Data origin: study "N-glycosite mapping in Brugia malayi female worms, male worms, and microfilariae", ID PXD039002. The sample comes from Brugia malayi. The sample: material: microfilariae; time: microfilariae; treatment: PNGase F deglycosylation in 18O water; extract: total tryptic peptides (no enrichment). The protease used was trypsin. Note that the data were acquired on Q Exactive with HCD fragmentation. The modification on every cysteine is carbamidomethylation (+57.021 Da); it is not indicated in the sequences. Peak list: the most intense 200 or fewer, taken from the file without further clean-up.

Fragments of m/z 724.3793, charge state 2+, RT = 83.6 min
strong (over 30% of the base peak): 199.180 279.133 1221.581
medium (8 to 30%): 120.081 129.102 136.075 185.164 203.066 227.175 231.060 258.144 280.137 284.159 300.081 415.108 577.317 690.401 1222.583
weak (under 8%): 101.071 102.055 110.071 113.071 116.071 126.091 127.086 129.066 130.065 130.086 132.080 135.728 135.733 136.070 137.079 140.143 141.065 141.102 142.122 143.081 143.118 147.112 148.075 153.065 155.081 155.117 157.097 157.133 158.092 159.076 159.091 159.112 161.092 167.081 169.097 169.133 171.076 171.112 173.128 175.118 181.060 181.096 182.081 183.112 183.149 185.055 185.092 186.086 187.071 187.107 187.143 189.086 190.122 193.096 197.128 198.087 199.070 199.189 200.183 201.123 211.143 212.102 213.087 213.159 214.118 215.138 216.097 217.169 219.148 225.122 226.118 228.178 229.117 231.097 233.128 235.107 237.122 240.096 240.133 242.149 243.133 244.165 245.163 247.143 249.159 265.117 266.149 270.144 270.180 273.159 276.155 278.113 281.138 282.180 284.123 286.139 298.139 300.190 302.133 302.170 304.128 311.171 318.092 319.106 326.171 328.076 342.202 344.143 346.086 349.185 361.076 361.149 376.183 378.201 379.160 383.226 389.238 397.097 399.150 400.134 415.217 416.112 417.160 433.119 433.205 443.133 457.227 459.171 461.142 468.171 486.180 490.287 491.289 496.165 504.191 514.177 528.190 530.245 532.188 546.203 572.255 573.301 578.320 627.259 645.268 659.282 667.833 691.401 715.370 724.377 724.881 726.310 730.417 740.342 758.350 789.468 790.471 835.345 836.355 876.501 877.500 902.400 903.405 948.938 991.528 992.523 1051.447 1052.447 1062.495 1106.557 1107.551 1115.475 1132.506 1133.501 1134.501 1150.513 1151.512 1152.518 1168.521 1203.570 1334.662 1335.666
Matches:
1) ILDDDSVISTLEK - 0.99
Molecular formula: C62H106N14O25
Precursor error: -0.9 ppm
Explained intensity: 40%
Cleavages seen: 12 of 12
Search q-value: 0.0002
Protein: Dynein heavy chain, cytoplasmic (Bma-dhc-1, A0A1P6C721)
Position in protein: 3714-3726
Organism: Brugia malayi
Order taken from the database: none
Ion assignments:
147.112 → y1
276.155 → y2
389.238 → y3
490.287 → y4
577.317 → y5
690.401 → y6
789.468 → y7
876.501 → y8
991.528 → y9
1106.557 → y10
1221.581 → y11
1334.662 → y12
667.833 → y12++
227.175 → b2
342.202 → b3
457.227 → b4
572.255 → b5
659.282 → b6
758.350 → b7
129.102 → y1-H2O
130.086 → y1-NH3
258.144 → y2-H2O
1203.570 → y11-H2O
740.342 → b7-H2O
199.180 → a2
715.370 → prec-H2O++
724.377 → prec++
282.180 → SVI-H2O internal
284.123 → DSV-H2O internal
284.159 → IST-H2O internal
300.081 → DDS-H2O internal
300.190 → SVI internal
302.133 → DSV internal
302.170 → IST internal
318.092 → DDS internal
344.143 → LDD internal
346.086 → DDD internal
415.217 → DSVI internal
417.160 → DDSV internal
433.119 → DDDS internal
459.171 → LDDD internal
102.055 → E immonium
200.183 → a2 13C
228.178 → b2 13C
491.289 → y4 13C
578.320 → y5 13C
691.401 → y6 13C
724.881 → prec++ 13C
790.471 → y7 13C
877.500 → y8 13C
992.523 → y9 13C
1107.551 → y10 13C
1222.583 → y11 13C
1335.666 → y12 13C